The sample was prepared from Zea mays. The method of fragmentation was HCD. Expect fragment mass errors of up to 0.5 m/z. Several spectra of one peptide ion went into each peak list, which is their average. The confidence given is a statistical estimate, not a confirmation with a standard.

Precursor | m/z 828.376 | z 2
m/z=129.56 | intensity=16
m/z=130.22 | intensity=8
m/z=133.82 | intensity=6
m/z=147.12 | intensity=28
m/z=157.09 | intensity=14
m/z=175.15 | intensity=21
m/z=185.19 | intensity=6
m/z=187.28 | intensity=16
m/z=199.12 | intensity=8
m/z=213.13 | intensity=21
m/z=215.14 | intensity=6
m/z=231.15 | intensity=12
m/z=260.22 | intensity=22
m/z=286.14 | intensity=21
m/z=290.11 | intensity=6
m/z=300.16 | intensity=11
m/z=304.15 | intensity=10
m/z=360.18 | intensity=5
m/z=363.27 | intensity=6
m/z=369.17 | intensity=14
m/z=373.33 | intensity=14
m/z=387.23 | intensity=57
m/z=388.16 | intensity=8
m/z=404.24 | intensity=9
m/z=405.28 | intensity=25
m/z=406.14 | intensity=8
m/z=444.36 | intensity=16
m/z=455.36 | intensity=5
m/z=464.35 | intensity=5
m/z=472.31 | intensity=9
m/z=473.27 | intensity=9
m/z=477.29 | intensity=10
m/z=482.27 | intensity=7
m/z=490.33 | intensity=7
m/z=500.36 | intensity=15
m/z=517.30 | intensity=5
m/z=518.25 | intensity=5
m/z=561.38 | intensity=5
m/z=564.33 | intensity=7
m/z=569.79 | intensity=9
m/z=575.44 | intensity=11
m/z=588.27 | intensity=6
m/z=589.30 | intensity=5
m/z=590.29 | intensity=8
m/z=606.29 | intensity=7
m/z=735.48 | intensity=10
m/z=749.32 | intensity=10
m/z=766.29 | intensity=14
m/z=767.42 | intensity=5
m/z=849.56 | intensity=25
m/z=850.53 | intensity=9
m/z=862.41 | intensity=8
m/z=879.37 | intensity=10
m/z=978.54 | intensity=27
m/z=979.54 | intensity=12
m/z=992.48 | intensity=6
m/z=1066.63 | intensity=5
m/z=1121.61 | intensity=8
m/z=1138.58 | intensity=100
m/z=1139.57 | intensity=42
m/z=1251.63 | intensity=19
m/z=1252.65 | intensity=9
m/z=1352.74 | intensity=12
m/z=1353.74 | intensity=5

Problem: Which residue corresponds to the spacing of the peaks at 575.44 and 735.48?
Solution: Observed 160.04, residue mass 160.03, matched to cysteine (C) with carbamidomethylation.

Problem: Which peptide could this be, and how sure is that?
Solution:
1. SSETIC[+57.0215]ENC[+57.0215]MAILK | 0.99

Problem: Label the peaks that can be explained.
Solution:
260.22 → y2
373.33 → y3
444.36 → y4
575.44 → y5
735.48 → y6
849.56 → y7
978.54 → y8
1138.58 → y9
569.79 → y9 2+
1251.63 → y10
1352.74 → y11
175.15 → b2
304.15 → b3
405.28 → b4
518.25 → b5
130.22 → y1-NH3
1121.61 → y9-NH3
157.09 → b2-H2O
286.14 → b3-H2O
387.23 → b4-H2O
500.36 → b5-H2O
490.33 → a5
147.12 → a2 or y1
406.14 → b4 M+1
850.53 → y7 M+1
979.54 → y8 M+1
1139.57 → y9 M+1
1252.65 → y10 M+1
1353.74 → y11 M+1